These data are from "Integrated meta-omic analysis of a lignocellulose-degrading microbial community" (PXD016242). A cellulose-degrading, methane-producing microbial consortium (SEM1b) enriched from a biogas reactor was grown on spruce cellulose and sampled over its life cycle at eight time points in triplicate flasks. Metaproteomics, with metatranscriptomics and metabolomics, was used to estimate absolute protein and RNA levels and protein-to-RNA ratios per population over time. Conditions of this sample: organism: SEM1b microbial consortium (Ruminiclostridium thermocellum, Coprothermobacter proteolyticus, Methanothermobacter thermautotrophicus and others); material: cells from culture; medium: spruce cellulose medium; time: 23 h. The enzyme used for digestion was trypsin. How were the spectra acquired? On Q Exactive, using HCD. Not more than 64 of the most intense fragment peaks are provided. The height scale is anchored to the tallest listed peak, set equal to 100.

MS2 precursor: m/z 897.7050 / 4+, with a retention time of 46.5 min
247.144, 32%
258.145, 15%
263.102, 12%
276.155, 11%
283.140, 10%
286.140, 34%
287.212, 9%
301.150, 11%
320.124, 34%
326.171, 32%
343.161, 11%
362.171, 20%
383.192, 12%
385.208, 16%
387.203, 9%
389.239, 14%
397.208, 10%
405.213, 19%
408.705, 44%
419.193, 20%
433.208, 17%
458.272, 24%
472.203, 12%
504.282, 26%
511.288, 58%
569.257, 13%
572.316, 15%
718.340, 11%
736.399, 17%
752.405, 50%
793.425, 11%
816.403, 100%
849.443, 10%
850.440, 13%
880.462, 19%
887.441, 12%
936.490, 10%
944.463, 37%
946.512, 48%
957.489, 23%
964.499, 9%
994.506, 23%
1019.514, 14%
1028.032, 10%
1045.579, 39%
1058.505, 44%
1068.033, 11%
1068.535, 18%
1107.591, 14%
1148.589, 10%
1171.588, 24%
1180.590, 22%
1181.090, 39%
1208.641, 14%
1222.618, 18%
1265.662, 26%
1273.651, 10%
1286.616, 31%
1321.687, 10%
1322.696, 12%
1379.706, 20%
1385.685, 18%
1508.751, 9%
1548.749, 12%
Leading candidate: VFDGLGEPLDGKPQPFVDKYVDINGAPM[Oxidation]NPVSR 0.99
Formula: C161H247N41O50S | Error: +4.0 ppm | Explained intensity: 71% | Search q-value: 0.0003 | Precursor neutral mass: 3586.791 Da
Fragment annotation: b2 247.144, int FD 263.102, int DGL 286.140, int DGK 301.150, int FDG 320.124, int PLD 326.171, int DIN 343.161, b3 362.171, int PLDG 383.192, int LGEP 397.208, y7²⁺ 408.705, b4 419.193, int FDGL 433.208, y4 458.272, int PLDGK 511.288, y5 572.316, b7 718.340, y7-CH4SO 752.405, y7 816.403, y9-CH4SO 880.462, y8 887.441, y9 944.463, y26³⁺ 957.489, y10-CH4SO 994.506, y18²⁺ 1019.514, y10 1058.505, y19²⁺ 1068.033, y19²⁺ isotope 1068.535, y11-CH4SO 1107.591, y21-CH4SO²⁺ 1148.589, y11 1171.588, y21²⁺ 1180.590, y21²⁺ isotope 1181.090, y12-CH4SO 1222.618, y12 1286.616, y13-CH4SO 1321.687, y13-CH4SO isotope 1322.696, y13 1385.685, b28²⁺ 1508.751, y14 1548.749